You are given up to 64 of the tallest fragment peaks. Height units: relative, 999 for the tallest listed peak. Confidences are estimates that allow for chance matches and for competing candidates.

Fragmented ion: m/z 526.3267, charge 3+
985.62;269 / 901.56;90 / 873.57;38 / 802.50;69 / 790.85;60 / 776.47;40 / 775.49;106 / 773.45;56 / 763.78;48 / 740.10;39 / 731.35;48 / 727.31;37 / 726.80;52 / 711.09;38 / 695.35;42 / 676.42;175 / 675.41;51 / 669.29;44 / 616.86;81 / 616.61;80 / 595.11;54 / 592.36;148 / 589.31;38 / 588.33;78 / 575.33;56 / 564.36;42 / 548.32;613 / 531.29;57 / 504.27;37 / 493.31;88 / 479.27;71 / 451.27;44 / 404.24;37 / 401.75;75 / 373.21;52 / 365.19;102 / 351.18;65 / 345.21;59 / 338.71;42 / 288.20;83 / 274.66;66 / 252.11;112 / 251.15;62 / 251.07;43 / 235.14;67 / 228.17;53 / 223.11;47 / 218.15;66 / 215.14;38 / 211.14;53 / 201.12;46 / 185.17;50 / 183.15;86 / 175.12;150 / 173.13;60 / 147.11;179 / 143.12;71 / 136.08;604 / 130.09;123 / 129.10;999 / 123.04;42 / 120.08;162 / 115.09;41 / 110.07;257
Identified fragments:
- 110.07: imm(H)
- 136.08: imm(Y)
- 175.12: y1
- 211.14: b2-NH3
- 228.17: b2
- 251.15: int HL
- 252.11: int NH
- 274.66: y4++
- 288.20: y2
- 338.71: y5++
- 345.21: b6++
- 351.18: int VNH
- 365.19: int NHL
- 401.75: b7++
- 479.27: b4
- 493.31: y8++
- 531.29: y4-NH3
- 548.32: y4
- 564.36: a5
- 575.33: b5-NH3
- 592.36: b5
- 675.41: y11++
- 676.42: y5
- 775.49: y6
- 802.50: b7
- 873.57: a8
- 901.56: b8
- 985.62: y8
ID: KVNHLPLVKPYLR
ID confidence: 0.99
PTMs: none; Calculated monoisotopic mass: 1575.9613 Da; Error: -1.9 ppm; Bond coverage: 9 of 12; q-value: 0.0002; Stretches of unproven order: K1-V2, N3-H4, P10-Y11

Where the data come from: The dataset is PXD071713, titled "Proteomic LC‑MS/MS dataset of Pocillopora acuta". This one is from Pocillopora acuta. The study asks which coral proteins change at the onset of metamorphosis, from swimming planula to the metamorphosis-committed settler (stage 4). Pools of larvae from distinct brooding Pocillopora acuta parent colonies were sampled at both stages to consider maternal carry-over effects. Recorded for this sample: material: whole larvae (pool of 10); time: stage 4 settler. Protease used: trypsin. How were the spectra acquired? On Q Exactive HF, using HCD.